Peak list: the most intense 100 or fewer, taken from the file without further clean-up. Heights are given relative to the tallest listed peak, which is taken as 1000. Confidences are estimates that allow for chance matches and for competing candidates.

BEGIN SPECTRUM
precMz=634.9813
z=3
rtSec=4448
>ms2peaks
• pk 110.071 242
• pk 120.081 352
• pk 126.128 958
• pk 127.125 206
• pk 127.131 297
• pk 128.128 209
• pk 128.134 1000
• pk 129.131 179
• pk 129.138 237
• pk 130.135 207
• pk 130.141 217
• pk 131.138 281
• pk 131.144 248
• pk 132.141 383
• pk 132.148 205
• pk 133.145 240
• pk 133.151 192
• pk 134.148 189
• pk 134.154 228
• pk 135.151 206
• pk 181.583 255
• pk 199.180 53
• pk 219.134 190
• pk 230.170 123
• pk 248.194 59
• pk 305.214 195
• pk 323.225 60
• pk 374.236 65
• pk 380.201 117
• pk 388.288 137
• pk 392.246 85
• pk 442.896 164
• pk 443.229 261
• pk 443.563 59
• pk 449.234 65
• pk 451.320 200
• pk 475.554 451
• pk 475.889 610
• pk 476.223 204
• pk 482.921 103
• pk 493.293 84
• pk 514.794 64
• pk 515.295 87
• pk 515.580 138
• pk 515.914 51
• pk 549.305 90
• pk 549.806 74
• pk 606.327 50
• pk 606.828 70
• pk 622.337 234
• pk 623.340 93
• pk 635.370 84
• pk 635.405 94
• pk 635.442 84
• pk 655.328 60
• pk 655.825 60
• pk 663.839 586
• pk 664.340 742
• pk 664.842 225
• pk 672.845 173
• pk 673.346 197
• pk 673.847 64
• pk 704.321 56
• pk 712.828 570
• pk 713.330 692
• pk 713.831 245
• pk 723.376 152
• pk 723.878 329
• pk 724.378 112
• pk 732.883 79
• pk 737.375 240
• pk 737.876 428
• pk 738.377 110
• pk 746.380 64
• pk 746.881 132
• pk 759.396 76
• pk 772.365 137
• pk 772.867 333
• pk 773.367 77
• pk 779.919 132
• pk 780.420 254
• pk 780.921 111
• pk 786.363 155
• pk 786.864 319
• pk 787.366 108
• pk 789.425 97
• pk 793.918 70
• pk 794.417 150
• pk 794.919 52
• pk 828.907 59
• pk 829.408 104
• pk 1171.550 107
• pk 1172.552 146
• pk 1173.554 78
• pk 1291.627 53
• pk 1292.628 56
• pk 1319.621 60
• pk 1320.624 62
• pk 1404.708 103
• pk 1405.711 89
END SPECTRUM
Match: (tmtpro)-STEHLRS(ph)NDFIIS [99%]
Monoisotopic mass: 1901.9209 Da
Cleavages seen: 8 of 12
Precursor neutral mass: 1901.922 Da
Order not shown by the fragments: L5-R6, S7-D9, I12-S13
Peak assignments:
* 219.13 = y_2
* 392.25 = b_1
* 493.29 = b_2
* 622.34 = b_3
* 759.40 = b_4
* 380.20 = b_4++
* 514.79 = b_6++
* 712.83 = b_9++
* 786.36 = b_10++
* 549.31 = b_7-H3PO4++
* 606.33 = b_8-H3PO4++
* 663.84 = b_9-H3PO4++
* 704.32 = b_9-NH3++
* 737.38 = b_10-H3PO4++
* 793.92 = b_11-H3PO4++
* 110.07 = H immonium
* 120.08 = F immonium
* 305.21 = whole tag
* 126.13 = reporter
* 127.13 = reporter
* 127.13 = reporter
* 128.13 = reporter
* 128.13 = reporter
* 129.13 = reporter
* 129.14 = reporter
* 130.14 = reporter
* 130.14 = reporter
* 131.14 = reporter
* 131.14 = reporter
* 132.14 = reporter
* 132.15 = reporter
* 133.15 = reporter
* 133.15 = reporter
* 134.15 = reporter
* 134.15 = reporter
* 135.15 = reporter
* 549.81 = b_7-H3PO4++ M+1
* 606.83 = b_8-H3PO4++ M+1
* 623.34 = b_3 M+1
* 664.34 = b_9-H3PO4++ M+1
* 664.84 = b_9-H3PO4++ M+2
* 713.33 = b_9++ M+1
* 713.83 = b_9++ M+2
* 737.88 = b_10-H3PO4++ M+1
* 738.38 = b_10-H3PO4++ M+2

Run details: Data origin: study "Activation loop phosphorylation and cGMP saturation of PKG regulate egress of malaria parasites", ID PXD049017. Sampled organism(s): Plasmodium falciparum 3D7. Recorded for this sample: strain: 3D7; material: schizonts; treatment: compound 2 for 2 h then washout for 15 min; extract: phosphopeptides (SMOAC TiO2 and Fe-NTA), high pH reversed-phase fraction; tmt mix: PKG-GFP control, pkg T695A and pkg T695E lines (rapamycin treated), 3 biological x 2 technical replicates; fraction: 4. Peptides were generated by digestion with trypsin. Fragmentation by HCD; spectra measured on Orbitrap Eclipse.